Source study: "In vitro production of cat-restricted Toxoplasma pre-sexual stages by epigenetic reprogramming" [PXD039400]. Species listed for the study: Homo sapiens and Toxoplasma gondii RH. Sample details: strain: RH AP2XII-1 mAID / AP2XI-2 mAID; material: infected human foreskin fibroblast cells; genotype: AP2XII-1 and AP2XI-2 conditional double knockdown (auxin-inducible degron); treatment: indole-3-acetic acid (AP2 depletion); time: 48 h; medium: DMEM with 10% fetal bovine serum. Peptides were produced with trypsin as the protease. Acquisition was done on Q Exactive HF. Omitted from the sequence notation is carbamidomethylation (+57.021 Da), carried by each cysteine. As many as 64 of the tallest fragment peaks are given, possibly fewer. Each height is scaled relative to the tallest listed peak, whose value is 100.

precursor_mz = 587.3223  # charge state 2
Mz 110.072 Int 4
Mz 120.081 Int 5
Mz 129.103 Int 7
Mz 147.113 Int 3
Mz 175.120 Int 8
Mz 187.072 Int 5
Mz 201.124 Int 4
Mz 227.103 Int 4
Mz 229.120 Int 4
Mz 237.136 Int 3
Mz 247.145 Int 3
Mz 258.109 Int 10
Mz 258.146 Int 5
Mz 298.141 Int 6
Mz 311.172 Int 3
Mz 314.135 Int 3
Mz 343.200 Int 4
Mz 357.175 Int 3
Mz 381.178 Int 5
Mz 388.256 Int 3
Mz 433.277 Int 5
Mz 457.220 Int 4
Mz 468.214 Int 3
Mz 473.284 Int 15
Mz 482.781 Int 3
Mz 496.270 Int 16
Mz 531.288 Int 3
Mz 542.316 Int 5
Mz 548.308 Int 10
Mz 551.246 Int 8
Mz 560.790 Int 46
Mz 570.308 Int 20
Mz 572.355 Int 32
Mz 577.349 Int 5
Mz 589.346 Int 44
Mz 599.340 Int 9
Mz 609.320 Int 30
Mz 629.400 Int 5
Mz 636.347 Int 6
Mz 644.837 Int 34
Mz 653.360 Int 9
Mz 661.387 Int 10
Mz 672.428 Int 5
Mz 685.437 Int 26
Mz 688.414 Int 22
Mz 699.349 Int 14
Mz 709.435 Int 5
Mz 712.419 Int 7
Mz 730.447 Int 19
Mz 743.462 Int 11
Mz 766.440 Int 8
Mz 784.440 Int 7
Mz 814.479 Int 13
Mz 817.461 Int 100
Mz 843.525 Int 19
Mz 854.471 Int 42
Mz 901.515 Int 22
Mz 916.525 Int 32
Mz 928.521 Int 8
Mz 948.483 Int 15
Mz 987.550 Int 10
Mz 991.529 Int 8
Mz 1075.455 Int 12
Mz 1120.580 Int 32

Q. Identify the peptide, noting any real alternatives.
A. DAAVEVPAFVR
Confidence: 0.90

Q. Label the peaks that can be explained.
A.
175.120 → y1
589.346 → y5
688.414 → y6
817.461 → y7
916.525 → y8
987.550 → y9
187.072 → b2
258.109 → b3
357.175 → b4
468.214 → b5-18
120.081 → immonium F
Further peaks fit a co-eluting peptide: HVYGIECSEIVNIAR [z=3] - b2 237.136, b4 457.220, y4 473.284, y5 572.355, y6 685.437, b6 699.349, y7 814.479, y8 901.515, b9 1075.455